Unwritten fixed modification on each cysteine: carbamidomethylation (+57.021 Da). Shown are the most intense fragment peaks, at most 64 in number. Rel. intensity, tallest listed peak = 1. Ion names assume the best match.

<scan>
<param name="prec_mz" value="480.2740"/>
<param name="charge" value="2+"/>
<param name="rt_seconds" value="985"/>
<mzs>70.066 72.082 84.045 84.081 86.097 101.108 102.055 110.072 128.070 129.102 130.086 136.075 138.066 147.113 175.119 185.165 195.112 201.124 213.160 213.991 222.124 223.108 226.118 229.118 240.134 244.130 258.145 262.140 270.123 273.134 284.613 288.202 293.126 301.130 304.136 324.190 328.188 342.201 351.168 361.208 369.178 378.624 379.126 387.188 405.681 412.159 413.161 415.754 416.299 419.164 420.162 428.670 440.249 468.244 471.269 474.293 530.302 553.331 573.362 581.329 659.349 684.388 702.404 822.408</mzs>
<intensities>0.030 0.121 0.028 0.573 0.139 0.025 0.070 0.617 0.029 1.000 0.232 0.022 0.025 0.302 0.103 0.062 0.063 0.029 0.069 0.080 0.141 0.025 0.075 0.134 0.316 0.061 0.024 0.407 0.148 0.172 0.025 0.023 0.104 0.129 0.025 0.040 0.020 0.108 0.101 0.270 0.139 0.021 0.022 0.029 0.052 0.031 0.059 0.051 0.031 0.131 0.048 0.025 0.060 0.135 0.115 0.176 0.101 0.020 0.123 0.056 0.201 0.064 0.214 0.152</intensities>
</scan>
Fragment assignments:
| m/z | ion |
|---|---|
| 72.082 | Imm-V |
| 84.045 | Imm-E-H2O |
| 84.081 | Imm-K-NH3 |
| 86.097 | Imm-L/I |
| 101.108 | Imm-K |
| 102.055 | a1 |
| 129.102 | y1-H2O |
| 130.086 | y1-NH3 |
| 147.113 | y1 |
| 240.134 | b2-H2O |
| 244.130 | y2-H2O |
| 258.145 | b2 |
| 262.140 | y2 |
| 324.190 | int EVI-H2O |
| 328.188 | int IVD |
| 342.201 | int EVI |
| 361.208 | y3 |
| 369.178 | b3-H2O |
| 387.188 | b3 |
| 415.754 | y7++ |
| 468.244 | b4-H2O |
| 471.269 | p-H2O++ |
| 474.293 | y4 |
| 573.362 | y5 |
| 581.329 | b5-H2O |
| 684.388 | y6-H2O |
| 702.404 | y6 |
Peptide: EKEVIVDK (very high, 99%)
Modifications: none
Calculated monoisotopic mass: 958.5335 Da
From protein: ADF-H domain-containing protein (DPMN_093834, A0A9D4R1D6)
Observed mass: 958.533 Da
Stretches of unproven order: none

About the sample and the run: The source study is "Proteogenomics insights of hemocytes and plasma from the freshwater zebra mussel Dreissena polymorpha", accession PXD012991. Sample origin: Dreissena polymorpha. Proteins run briefly into SDS-PAGE, excised as a single band, trypsin digested; peptides analysed by LC-MS/MS on a Q Exactive HF. The digestion used trypsin.